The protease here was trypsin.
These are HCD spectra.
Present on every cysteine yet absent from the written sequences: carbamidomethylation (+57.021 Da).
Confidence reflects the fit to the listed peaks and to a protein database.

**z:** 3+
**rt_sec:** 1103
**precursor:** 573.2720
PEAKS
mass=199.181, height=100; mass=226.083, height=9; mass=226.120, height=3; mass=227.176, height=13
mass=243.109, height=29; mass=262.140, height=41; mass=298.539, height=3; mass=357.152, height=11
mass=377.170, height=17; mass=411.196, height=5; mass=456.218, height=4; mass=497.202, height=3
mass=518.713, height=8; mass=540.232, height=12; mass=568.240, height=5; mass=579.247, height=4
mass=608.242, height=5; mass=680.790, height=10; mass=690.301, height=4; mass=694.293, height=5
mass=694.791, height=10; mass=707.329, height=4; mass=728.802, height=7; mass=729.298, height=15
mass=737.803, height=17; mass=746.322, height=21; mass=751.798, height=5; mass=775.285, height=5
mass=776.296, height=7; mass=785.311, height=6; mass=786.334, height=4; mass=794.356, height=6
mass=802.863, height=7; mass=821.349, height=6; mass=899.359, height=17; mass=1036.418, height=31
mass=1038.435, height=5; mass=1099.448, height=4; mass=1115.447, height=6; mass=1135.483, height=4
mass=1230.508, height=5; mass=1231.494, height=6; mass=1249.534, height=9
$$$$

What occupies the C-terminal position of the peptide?
K, lysine.

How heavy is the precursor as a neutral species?
(m/z − 1.00728) × 3 = 1716.794 Da.

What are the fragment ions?
a(2) (199.181), b(2) (227.176), NQ internal (243.109), y(2) (262.140), NQN internal (357.152), y(3) (377.170), NQNV internal (456.218), y(8) 2+ (518.713), y(4) (540.232), y(9) 2+ (568.240), y(11)-NH3 2+ (680.790), y(12)-NH3 2+ (737.803), y(12) 2+ (746.322), y(6) (785.311), y(13)-NH3 2+ (794.356), y(13) 2+ (802.863), y(7) (899.359), y(8) (1036.418), y(9) (1135.483), y(10) (1249.534)

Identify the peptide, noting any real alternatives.
LINQNVHNNMYDDK - 99%

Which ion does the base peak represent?
The signal at m/z 199.181 is annotated a(2): the first 2 residues (LI), charge 1+, minus CO.

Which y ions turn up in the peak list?
y2, y3, y4, y6, y7, y8, y9, y10, y12 and y13.

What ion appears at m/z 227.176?
The ion at m/z 227.176 is b(2), corresponding to the first 2 residues (LI), charge 1+.

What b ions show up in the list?
b2.